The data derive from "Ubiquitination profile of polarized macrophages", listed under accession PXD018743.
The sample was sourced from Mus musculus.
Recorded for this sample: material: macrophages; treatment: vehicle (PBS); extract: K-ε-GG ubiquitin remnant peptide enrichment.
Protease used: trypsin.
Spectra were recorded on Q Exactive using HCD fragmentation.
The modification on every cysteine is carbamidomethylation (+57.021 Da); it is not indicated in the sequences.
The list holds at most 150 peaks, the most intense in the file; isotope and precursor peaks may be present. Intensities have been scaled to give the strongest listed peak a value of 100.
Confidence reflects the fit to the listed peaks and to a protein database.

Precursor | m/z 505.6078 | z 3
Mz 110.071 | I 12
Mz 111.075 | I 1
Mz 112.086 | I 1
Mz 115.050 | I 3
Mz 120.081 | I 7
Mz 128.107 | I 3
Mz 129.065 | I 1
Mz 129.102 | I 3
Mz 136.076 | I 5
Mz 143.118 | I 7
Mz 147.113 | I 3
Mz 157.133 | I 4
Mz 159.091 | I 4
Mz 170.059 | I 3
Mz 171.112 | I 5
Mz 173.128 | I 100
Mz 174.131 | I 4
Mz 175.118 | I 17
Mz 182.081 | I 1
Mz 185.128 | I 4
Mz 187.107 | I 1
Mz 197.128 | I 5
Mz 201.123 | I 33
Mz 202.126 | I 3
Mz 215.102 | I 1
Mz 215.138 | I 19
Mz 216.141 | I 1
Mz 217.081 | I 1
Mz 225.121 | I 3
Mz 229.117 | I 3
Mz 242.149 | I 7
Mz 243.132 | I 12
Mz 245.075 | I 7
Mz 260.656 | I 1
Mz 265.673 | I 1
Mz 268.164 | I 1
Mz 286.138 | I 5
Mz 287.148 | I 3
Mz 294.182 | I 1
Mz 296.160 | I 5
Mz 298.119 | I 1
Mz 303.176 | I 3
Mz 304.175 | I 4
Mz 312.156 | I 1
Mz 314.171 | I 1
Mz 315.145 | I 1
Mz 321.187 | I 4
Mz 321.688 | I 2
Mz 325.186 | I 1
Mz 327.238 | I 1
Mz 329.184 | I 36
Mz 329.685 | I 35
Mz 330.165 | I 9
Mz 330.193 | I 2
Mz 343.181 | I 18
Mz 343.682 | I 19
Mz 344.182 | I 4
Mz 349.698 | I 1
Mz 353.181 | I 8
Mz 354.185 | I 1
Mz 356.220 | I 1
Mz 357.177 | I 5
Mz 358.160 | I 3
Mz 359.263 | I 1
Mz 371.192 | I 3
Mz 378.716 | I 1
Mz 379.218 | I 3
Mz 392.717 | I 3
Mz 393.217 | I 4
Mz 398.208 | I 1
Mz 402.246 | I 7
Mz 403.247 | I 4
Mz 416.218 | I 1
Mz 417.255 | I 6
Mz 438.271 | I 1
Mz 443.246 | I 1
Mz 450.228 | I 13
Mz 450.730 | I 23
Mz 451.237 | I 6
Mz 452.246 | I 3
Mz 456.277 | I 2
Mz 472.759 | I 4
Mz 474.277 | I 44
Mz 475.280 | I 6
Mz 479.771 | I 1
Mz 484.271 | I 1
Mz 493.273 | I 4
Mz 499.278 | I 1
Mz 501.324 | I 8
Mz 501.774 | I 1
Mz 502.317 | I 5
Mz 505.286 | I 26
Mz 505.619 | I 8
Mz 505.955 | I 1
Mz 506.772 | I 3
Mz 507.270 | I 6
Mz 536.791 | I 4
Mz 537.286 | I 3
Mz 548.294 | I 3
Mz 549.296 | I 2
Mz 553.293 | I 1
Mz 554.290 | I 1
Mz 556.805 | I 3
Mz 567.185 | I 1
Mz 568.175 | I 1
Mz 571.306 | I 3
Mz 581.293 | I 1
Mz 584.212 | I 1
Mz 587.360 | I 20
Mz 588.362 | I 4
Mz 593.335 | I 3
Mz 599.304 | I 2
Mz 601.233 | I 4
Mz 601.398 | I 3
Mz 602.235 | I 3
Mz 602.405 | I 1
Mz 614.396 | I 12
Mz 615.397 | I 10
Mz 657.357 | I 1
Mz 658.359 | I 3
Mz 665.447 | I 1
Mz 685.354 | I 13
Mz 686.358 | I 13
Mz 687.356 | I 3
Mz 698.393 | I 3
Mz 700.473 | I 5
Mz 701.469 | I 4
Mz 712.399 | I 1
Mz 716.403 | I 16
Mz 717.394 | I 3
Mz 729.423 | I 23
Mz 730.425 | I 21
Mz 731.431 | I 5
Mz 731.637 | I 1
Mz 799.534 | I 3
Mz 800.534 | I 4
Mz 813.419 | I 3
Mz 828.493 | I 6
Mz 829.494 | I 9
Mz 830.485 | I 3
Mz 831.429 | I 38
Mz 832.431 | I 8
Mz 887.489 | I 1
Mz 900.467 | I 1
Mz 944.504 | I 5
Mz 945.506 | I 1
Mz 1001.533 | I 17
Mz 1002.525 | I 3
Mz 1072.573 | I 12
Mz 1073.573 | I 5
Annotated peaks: 112.086 immonium R-NH3 | 129.065 int. AG | 143.118 int. GL-CO | 157.133 int. LA-CO | 171.112 int. GL | 173.128 a2 | 174.131 a2 13C | 175.118 y1 | 185.128 int. LA | 201.123 b2 | 202.126 b2 13C | 215.138 int. LE-CO | 216.141 int. LE-CO 13C | 217.081 int. DE-CO | 225.121 int. LE-H2O | 229.117 int. LD | 242.149 int. LAG | 243.132 int. LE | 245.075 int. DE | 286.138 int. GLD | 294.182 y4++ | 296.160 int. ELA-H2O | 312.156 b3-H2O | 314.171 int. ELA | 330.165 b3 | 349.698 y5-H2O++ | 357.177 int. AGLD | 358.160 int. LDE | 371.192 int. ELAG | 416.218 y6++ | 417.255 y2 | 443.246 b4 | 472.759 y7++ | 474.277 y3 | 475.280 y3 13C | 536.791 y9++ | 553.293 b6-H2O | 571.306 b6 | 587.360 y4 | 588.362 y4 13C | 593.335 y10++ | 698.393 y5-H2O | 716.403 y5 | 813.419 y6-H2O | 831.429 y6 | 832.431 y6 13C | 944.504 y7 | 945.506 y7 13C | 1001.533 y8 | 1072.573 y9 | 1073.573 y9 13C
Top hit: SLELAGLDELGK[GG]R (90%)
Molecular formula: C64H111N19O23 | Theoretical neutral mass: 1513.8100 Da | Error: -5.6 ppm | Backbone bonds with an ion: 11 of 12 | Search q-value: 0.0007 | Taxon: Mus musculus | Observed mass: 1513.802 Da | Cleavage: one end was not made by the enzyme | Order not shown by the fragments: S1-L2